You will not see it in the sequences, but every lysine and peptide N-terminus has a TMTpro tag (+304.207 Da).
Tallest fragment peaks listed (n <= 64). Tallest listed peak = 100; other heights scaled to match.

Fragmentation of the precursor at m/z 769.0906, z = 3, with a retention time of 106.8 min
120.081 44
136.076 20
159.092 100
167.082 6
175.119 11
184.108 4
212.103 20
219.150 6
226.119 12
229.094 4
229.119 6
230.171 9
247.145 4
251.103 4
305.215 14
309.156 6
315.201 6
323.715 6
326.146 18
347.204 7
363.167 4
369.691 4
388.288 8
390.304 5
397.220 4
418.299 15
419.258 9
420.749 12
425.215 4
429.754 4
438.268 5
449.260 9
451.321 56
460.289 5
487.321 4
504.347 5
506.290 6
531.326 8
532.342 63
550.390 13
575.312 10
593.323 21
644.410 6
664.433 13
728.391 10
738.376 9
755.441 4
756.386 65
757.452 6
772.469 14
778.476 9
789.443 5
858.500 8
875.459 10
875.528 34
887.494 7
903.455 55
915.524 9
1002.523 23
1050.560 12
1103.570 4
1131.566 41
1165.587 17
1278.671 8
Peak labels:
- 451.321: y1
- 550.390: y2
- 664.433: y3
- 778.476: y4
- 875.528: y5
- 438.268: y5 2+
- 419.258: b1
- 506.290: b2
- 593.323: b3
- 756.386: b4
- 903.455: b5
- 1002.523: b6
- 1131.566: b7
- 858.500: y5-NH3
- 429.754: y5-NH3 2+
- 575.312: b3-H2O
- 738.376: b4-H2O
- 728.391: a4
- 875.459: a5
- 1103.570: a7
- 184.108: internal PN-CO
- 212.103: internal PN
- 219.150: internal FV-CO
- 229.094: internal NN
- 229.119: internal VE
- 247.145: internal FV
- 251.103: internal SY
- 326.146: internal PNN
- 425.215: internal PNNV
- 120.081: imm(F)
- 136.076: imm(Y)
- 159.092: imm(W)
- 305.215: tag ion
Candidate peptides:
* NSSYFVEWIPNNVK | 99%
Mods: only the fixed ones
Molecular formula: C95[13C]14H163N21[15N]4O29
Monoisotopic mass: 2304.2400 Da
Precursor mass error: +4.3 ppm
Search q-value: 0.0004
Observed mass: 2304.250 Da

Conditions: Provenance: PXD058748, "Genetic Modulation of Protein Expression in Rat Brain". The sample comes from Rattus norvegicus. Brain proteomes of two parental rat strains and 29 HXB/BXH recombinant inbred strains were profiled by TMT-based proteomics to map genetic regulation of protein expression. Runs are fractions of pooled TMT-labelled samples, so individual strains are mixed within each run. Experimental condition: material: whole brain. Digestion was done with trypsin. Instrument: Orbitrap Fusion; fragmentation: HCD.